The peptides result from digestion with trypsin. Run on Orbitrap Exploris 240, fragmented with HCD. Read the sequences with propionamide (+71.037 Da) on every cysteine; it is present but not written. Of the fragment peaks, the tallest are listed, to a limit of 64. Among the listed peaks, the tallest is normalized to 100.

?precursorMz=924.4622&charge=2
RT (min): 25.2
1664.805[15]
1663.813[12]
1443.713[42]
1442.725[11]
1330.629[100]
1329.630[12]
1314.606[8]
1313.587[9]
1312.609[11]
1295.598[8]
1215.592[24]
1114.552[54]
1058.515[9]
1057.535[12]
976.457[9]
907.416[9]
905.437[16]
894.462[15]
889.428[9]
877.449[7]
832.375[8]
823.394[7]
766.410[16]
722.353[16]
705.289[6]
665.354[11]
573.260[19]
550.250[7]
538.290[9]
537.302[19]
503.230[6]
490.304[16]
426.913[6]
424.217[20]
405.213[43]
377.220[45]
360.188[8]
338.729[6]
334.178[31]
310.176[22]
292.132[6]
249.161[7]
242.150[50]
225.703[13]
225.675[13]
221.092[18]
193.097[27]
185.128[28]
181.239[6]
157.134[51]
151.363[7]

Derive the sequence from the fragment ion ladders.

A neutral mass of 1846.910 Da follows from the precursor at m/z 924.4622 with charge 2+.

Reading from the C-terminal end, the y series starts at water plus a proton (19.018):
y2 310.176: +291.158 = possibly K + Y (order not shown)
y3 424.217: +114.041 = N
y4 537.302: +113.085 = L/I
y5 665.354: +128.052 = Q
y6 766.410: +101.056 = T
y7 894.462: +128.052 = Q
y8 1057.535: +163.073 = Y
y9 1114.552: +57.017 = G
y10 1215.592: +101.040 = T
y11 1330.629: +115.037 = perhaps D
y12 1443.713: +113.084 = L/I
y14 1663.813: +220.100 = possibly G + Y (order not shown)
Intact peptide (MH+) less the final y ion: 184.10 = possibly A + L/I, or P + S (order not shown)

Reading the b ions from the N-terminus, with a proton (1.007) as the start:
b2 185.128: +184.121 = possibly A + L/I (order not shown)
b3 242.150: +57.022 = G
b4 405.213: +163.063 = Y

Together the steps give [gap 184.121]GYL[gap 115.037]TGYQTQLN[gap 291.158], with each open stretch written as its mass. I and L are not distinguished.

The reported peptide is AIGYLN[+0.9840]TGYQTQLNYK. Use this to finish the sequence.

184.121: AI, 184.121 by calculation
115.037: N[+0.9840], 115.027 by calculation
291.158: YK, 291.158 by calculation
Its calculated mass is 1846.910 Da, and the precursor gives 1846.910.

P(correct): 99%
Identified fragments:
- 157.134: a2
- 185.128: b2
- 193.097: int(GY-CO)
- 221.092: int(GY)
- 242.150: b3
- 310.176: y2
- 334.178: int(IGY)
- 377.220: a4
- 405.213: b4
- 424.217: y3
- 537.302: y4
- 665.354: y5
- 722.353: y12(2+)
- 766.410: y6
- 823.394: y14-H2O(2+)
- 877.449: y7-NH3
- 894.462: y7
- 1057.535: y8
- 1114.552: y9
- 1215.592: y10
- 1312.609: y11-H2O
- 1313.587: y11-NH3
- 1330.629: y11
- 1443.713: y12
- 1663.813: y14
- 1664.805: y14 M+1